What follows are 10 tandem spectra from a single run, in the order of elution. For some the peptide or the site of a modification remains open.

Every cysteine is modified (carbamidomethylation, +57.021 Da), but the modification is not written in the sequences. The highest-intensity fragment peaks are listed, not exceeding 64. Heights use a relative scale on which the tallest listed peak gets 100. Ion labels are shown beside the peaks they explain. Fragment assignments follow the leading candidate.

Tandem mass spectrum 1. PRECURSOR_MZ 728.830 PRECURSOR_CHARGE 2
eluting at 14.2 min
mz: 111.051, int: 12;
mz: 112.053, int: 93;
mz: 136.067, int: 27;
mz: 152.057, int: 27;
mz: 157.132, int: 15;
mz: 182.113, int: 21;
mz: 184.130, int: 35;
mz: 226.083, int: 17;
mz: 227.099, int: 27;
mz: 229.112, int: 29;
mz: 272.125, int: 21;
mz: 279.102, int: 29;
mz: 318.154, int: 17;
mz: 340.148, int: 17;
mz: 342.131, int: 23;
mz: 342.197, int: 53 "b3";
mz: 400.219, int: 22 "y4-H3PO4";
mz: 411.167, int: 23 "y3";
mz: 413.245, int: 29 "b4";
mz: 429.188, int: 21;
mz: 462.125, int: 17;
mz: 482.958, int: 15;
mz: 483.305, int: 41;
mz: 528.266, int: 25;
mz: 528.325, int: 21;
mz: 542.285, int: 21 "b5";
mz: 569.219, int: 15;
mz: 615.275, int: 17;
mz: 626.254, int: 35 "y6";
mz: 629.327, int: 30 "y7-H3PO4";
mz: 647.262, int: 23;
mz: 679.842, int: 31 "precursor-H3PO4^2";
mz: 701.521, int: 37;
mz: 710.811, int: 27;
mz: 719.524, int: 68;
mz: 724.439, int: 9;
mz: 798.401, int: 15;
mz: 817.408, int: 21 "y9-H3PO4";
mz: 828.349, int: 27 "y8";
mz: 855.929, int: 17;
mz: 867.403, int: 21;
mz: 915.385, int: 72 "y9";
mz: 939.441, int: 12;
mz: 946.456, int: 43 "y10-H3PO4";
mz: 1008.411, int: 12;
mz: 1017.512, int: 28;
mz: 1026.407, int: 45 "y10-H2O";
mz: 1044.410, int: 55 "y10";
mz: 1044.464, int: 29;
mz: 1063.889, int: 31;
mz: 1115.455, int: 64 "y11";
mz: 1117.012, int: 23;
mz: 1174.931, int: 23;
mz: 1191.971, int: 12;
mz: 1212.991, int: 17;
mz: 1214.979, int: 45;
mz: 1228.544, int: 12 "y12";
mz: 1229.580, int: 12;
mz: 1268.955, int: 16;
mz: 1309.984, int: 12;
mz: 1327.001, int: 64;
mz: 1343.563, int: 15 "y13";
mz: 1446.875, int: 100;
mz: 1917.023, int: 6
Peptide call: LDLAESTTGASPS(ph)K
Assignment confidence: 95%
Other contenders: LDLAESTTGAS(ph)PSK (5%)
Mods: phosphorylation on S13; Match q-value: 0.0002

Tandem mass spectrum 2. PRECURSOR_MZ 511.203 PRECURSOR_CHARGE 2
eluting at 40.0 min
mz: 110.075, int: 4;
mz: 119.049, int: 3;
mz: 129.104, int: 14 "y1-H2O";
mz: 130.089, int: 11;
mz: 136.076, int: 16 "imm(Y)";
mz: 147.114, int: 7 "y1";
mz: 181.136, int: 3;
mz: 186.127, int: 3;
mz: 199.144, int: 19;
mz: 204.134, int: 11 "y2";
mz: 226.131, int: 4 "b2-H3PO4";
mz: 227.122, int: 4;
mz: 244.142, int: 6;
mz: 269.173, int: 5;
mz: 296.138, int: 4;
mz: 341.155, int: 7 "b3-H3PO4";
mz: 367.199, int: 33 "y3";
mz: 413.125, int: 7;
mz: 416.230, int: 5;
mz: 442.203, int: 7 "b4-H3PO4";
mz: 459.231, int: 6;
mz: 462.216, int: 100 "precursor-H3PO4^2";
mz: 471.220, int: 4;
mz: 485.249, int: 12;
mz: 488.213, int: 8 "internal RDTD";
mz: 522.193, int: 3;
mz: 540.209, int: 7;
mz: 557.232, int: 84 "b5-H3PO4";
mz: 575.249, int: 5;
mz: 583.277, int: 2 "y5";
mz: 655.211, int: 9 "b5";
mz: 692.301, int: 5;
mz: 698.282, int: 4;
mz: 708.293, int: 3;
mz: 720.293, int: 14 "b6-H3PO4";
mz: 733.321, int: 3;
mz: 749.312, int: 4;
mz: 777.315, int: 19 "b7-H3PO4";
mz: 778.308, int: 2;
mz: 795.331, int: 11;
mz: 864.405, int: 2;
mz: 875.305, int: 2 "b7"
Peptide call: S(ph)RDTDYGK
Assignment confidence: 95%
Mods: phosphorylation on S1

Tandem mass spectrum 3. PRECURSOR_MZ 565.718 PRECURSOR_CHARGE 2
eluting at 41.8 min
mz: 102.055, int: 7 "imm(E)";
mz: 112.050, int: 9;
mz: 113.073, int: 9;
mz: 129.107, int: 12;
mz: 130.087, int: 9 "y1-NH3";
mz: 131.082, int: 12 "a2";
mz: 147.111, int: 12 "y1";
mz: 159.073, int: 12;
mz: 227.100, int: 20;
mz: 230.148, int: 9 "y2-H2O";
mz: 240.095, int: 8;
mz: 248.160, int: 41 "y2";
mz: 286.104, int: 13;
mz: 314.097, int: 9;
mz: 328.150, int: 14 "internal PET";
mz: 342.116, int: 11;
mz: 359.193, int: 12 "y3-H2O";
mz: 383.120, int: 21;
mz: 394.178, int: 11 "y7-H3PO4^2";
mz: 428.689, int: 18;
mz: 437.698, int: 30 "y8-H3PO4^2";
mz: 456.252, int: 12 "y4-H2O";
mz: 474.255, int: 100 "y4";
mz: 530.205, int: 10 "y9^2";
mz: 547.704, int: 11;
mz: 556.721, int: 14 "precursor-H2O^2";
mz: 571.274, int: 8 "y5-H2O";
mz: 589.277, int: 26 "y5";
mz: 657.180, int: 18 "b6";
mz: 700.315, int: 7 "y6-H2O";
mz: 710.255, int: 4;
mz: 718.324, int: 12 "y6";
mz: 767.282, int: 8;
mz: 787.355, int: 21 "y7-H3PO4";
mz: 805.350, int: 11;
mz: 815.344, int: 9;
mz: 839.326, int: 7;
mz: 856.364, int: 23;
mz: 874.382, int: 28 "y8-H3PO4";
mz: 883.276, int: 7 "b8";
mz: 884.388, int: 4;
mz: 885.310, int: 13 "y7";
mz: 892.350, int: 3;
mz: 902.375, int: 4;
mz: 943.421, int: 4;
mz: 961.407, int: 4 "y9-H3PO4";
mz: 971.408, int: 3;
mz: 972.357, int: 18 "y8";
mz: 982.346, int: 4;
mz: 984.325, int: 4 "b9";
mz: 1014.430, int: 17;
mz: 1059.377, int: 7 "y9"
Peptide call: ASSS(ph)EDPETK
Assignment confidence: 90%
Other contenders: ASS(ph)SEDPETK (10%)
Mods: phosphorylation on S4; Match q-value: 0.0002

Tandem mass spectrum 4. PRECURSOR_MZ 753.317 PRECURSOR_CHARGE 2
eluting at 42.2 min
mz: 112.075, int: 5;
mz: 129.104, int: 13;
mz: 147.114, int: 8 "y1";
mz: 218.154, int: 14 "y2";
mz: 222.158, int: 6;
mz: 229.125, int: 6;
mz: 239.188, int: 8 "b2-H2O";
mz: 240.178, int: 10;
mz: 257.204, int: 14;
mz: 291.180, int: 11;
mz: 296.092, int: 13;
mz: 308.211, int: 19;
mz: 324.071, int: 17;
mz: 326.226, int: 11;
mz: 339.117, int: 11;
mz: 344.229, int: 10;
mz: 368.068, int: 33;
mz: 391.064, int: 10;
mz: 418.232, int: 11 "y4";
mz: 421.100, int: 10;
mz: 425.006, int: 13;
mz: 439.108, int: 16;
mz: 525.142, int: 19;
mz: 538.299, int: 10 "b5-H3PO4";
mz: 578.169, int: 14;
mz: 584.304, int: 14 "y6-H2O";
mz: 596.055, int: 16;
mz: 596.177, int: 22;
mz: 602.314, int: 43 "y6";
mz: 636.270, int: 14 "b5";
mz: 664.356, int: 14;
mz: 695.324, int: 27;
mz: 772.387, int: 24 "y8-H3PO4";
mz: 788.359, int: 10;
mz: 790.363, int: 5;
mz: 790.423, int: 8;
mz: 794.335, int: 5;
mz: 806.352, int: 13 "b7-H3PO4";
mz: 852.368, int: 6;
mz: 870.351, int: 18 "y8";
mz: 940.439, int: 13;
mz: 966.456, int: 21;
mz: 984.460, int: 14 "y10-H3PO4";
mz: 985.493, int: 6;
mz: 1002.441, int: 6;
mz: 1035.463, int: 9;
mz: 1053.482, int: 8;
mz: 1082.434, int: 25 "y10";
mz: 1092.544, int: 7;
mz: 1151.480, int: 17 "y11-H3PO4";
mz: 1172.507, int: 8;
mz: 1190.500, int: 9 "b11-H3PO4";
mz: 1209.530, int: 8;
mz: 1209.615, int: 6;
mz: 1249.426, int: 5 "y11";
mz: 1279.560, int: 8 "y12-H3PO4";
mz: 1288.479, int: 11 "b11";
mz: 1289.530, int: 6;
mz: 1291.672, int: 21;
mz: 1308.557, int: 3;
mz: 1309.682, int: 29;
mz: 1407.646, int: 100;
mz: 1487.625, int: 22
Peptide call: KKS(ph)PDTS(ph)PSAEAK
Assignment confidence: 90%
Other contenders: KKS(ph)PDT(ph)SPSAEAK (5%)
Mods: phosphorylation on S3 and phosphorylation on S7

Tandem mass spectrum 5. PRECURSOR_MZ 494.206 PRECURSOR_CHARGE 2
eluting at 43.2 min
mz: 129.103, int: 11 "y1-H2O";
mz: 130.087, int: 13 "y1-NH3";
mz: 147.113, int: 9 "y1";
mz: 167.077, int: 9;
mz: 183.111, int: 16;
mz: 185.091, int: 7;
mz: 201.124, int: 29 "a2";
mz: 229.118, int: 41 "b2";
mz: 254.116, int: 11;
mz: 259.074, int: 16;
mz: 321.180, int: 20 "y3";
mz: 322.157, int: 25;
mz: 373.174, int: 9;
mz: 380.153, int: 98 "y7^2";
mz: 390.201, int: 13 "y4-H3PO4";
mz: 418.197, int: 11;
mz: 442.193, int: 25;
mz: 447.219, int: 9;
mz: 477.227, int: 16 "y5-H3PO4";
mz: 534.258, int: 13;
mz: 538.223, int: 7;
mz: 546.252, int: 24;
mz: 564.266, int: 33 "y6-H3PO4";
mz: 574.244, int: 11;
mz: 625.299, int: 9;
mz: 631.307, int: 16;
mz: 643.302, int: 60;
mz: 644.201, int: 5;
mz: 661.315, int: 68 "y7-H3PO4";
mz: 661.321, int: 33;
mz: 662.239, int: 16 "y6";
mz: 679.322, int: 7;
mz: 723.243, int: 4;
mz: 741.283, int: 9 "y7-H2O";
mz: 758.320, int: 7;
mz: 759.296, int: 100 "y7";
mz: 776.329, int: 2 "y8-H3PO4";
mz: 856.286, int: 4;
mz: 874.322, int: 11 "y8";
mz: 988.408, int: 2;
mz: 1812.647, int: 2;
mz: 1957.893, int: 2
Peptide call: LDPSSS(ph)SSK
Assignment confidence: 85%
Other contenders: LDPSS(ph)SSSK (10%)
Mods: phosphorylation on S6

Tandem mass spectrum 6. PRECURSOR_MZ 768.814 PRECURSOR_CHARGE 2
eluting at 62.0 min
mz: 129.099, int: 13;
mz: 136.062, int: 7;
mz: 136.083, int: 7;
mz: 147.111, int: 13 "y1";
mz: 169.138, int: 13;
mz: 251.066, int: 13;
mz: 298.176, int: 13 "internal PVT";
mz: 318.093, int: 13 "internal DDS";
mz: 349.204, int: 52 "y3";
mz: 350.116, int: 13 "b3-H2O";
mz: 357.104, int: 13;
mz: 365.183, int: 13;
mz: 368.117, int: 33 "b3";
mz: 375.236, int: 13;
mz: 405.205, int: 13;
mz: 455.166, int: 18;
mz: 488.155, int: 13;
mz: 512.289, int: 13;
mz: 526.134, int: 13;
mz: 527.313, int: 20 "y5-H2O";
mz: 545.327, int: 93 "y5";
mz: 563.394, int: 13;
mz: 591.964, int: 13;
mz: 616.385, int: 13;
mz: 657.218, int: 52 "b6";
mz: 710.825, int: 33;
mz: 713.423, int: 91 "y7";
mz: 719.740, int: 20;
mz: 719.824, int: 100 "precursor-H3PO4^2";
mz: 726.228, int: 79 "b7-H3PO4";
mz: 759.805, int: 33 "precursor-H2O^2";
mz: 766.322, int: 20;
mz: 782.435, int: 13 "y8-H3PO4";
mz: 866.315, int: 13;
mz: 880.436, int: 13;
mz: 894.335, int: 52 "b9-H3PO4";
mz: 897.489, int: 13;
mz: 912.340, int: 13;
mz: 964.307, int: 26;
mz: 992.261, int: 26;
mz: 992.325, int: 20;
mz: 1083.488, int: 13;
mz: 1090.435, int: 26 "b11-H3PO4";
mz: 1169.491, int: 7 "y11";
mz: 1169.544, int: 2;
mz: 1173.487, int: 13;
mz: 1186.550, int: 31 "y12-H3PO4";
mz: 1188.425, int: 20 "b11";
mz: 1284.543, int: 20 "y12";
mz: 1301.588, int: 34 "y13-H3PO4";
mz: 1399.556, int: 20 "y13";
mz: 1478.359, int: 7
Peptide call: HDDSSDS(ph)PAPVTTK
Assignment confidence: 99%
Mods: phosphorylation on S7; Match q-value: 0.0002

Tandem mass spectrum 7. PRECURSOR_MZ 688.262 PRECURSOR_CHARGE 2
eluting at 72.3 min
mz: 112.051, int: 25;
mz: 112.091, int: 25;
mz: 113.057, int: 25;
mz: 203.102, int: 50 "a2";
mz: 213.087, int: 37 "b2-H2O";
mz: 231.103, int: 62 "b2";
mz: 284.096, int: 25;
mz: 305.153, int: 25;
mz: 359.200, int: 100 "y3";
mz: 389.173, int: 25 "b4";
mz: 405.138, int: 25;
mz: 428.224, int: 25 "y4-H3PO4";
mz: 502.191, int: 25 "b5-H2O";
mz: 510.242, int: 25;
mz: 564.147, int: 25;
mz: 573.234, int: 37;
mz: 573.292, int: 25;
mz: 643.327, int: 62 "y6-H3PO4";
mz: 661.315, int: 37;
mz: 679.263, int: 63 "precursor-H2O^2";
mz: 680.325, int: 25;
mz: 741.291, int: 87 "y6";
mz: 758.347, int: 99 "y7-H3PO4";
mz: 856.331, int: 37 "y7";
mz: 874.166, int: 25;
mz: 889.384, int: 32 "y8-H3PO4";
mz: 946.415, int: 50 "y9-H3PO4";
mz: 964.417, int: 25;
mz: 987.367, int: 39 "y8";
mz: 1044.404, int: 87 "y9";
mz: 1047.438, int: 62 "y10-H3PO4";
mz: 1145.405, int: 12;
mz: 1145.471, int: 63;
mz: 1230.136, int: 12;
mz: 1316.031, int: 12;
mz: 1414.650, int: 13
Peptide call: TETGMDTNS(ph)PSR
Assignment confidence: 95%
Mods: phosphorylation on S9

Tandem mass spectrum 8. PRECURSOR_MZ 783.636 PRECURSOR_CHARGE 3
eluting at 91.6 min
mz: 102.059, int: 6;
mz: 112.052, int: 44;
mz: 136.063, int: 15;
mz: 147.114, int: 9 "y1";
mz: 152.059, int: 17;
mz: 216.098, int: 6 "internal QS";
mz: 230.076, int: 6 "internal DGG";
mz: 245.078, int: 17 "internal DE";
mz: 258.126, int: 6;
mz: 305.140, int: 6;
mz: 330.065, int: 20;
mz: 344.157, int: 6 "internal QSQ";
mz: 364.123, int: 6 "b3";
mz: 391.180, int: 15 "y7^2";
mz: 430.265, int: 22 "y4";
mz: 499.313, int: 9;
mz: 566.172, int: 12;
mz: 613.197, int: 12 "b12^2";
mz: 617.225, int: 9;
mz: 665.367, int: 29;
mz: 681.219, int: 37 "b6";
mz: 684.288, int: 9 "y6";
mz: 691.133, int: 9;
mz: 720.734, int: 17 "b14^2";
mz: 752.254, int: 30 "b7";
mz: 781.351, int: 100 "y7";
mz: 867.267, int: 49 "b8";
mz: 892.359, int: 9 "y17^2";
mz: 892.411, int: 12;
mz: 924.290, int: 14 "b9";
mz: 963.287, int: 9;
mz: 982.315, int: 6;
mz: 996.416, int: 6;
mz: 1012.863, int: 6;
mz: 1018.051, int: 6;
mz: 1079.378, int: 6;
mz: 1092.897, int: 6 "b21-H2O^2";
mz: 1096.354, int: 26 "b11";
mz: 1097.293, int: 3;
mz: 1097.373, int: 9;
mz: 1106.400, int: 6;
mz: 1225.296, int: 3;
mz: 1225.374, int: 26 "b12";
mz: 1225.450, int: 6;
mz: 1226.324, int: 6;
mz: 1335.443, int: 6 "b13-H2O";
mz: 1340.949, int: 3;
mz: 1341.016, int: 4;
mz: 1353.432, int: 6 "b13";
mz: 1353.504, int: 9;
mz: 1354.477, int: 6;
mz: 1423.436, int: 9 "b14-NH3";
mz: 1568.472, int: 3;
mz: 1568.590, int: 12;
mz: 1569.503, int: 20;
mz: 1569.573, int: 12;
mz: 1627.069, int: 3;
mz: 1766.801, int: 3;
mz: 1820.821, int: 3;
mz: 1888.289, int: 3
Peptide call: (pyro)-QDHSDDADGGDEQSQPSS(ph)PSVK
Assignment confidence: 75%
Other contenders: (pyro)-QDHSDDADGGDEQSQPS(ph)SPSVK (15%)

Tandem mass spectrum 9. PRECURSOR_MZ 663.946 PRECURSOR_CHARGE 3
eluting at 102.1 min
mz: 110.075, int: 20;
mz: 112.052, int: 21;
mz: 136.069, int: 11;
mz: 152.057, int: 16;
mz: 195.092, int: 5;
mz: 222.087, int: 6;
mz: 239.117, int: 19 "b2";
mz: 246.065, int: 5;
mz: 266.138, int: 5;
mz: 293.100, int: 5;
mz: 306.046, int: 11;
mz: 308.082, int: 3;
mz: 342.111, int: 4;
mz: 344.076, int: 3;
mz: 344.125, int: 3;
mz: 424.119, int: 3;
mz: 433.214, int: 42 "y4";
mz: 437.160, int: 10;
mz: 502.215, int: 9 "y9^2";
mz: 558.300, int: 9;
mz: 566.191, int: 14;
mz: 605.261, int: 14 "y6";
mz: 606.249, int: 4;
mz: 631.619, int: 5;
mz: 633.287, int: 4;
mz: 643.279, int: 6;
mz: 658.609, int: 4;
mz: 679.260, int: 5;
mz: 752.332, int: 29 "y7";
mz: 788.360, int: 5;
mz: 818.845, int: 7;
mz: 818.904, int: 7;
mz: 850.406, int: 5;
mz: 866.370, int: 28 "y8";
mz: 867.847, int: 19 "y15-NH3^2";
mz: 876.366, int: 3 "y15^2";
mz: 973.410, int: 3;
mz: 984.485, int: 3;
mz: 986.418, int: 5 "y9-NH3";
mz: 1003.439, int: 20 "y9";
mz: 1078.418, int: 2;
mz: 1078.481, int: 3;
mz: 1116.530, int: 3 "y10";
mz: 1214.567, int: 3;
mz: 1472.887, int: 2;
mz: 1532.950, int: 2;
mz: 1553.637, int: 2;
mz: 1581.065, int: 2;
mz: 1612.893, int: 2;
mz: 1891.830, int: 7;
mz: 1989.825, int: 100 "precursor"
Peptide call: THQENS(ph)PIHNFGDGNSR
Assignment confidence: 90%
Mods: phosphorylation on S6; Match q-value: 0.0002

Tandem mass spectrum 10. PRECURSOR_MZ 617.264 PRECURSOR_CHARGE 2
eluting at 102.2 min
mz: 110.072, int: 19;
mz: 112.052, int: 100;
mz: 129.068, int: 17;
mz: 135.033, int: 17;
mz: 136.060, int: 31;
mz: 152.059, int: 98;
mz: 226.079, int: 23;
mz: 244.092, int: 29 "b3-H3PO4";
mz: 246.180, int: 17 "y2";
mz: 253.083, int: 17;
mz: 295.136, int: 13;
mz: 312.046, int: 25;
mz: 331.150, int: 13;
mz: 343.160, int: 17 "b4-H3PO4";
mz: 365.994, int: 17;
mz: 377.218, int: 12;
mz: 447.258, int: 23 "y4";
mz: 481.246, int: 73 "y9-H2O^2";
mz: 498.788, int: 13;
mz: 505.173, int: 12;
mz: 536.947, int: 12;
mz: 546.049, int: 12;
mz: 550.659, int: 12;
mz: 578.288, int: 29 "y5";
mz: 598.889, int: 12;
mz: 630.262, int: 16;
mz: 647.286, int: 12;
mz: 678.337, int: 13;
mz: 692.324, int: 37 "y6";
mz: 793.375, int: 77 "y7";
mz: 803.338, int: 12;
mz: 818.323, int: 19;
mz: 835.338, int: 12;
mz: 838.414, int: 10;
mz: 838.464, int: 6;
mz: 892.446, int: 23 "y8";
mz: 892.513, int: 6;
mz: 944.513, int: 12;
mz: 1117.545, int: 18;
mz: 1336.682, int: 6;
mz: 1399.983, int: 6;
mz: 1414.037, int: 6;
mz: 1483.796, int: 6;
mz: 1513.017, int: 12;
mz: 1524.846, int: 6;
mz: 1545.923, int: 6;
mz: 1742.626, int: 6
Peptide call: S(ph)SSVTNMSNVK
Assignment confidence: 40%
Other contenders: SS(ph)SVTNMSNVK (35%); SSS(ph)VTNMSNVK (25%)

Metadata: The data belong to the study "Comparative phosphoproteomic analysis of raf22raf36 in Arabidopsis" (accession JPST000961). The specimen is from Arabidopsis thaliana. Digest: trypsin. MS/MS acquired on TripleTOF 5600.